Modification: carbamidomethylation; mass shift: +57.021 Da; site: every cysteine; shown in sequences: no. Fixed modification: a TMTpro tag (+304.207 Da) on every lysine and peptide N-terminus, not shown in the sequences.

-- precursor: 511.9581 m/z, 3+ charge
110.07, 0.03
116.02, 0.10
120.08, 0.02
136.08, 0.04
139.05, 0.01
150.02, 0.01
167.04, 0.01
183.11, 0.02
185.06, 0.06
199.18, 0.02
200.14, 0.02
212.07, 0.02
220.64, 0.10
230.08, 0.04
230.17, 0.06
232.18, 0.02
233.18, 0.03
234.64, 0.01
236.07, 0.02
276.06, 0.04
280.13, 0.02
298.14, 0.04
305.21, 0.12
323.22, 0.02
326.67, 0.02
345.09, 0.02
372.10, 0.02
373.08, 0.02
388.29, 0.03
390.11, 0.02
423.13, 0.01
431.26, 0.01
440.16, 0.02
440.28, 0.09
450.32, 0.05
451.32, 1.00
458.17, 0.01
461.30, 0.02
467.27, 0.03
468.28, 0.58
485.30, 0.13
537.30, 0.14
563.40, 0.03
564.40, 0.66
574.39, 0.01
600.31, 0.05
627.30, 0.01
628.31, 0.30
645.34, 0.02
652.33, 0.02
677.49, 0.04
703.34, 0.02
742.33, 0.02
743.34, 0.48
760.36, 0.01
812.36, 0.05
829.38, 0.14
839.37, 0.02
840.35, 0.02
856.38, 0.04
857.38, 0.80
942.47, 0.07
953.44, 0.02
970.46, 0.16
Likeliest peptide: YCDNLLK 99%
Elemental formula: C56[13C]14H114N12[15N]4O19S
Precursor error: +0.4 ppm
Bond coverage: 6 of 6
Fragment annotation:
110.07, 0.03 (unassigned)
116.02, 0.10 (unassigned)
120.08, 0.02 (unassigned)
136.08, 0.04 (immonium Y)
139.05, 0.01 (unassigned)
150.02, 0.01 (unassigned)
167.04, 0.01 (unassigned)
183.11, 0.02 (unassigned)
185.06, 0.06 (unassigned)
199.18, 0.02 (unassigned)
200.14, 0.02 (unassigned)
212.07, 0.02 (unassigned)
220.64, 0.10 (unassigned)
230.08, 0.04 (DN internal)
230.17, 0.06 (unassigned)
232.18, 0.02 (unassigned)
233.18, 0.03 (unassigned)
234.64, 0.01 (unassigned)
236.07, 0.02 (unassigned)
276.06, 0.04 (CD internal)
280.13, 0.02 (unassigned)
298.14, 0.04 (unassigned)
305.21, 0.12 (whole tag)
323.22, 0.02 (unassigned)
326.67, 0.02 (unassigned)
345.09, 0.02 (unassigned)
372.10, 0.02 (unassigned)
373.08, 0.02 (unassigned)
388.29, 0.03 (unassigned)
390.11, 0.02 (CDN internal)
423.13, 0.01 (unassigned)
431.26, 0.01 (unassigned)
440.16, 0.02 (unassigned)
440.28, 0.09 (a1)
450.32, 0.05 (unassigned)
451.32, 1.00 (y1)
458.17, 0.01 (unassigned)
461.30, 0.02 (unassigned)
467.27, 0.03 (unassigned)
468.28, 0.58 (b1)
485.30, 0.13 (unassigned)
537.30, 0.14 (unassigned)
563.40, 0.03 (unassigned)
564.40, 0.66 (y2)
574.39, 0.01 (unassigned)
600.31, 0.05 (a2)
627.30, 0.01 (unassigned)
628.31, 0.30 (b2)
645.34, 0.02 (unassigned)
652.33, 0.02 (unassigned)
677.49, 0.04 (y3)
703.34, 0.02 (unassigned)
742.33, 0.02 (unassigned)
743.34, 0.48 (b3)
760.36, 0.01 (unassigned)
812.36, 0.05 (unassigned)
829.38, 0.14 (a4)
839.37, 0.02 (b4-H2O)
840.35, 0.02 (b4-NH3)
856.38, 0.04 (unassigned)
857.38, 0.80 (b4)
942.47, 0.07 (a5)
953.44, 0.02 (b5-NH3)
970.46, 0.16 (b5)

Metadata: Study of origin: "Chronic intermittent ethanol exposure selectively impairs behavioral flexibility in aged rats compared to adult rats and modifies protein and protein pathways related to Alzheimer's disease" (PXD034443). Sample: Rattus norvegicus. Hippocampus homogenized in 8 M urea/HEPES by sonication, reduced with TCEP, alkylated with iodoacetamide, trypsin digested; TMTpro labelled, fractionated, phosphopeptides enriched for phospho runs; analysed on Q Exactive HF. Proteins were cut into peptides with trypsin. Instrument for these spectra: Q Exactive HF.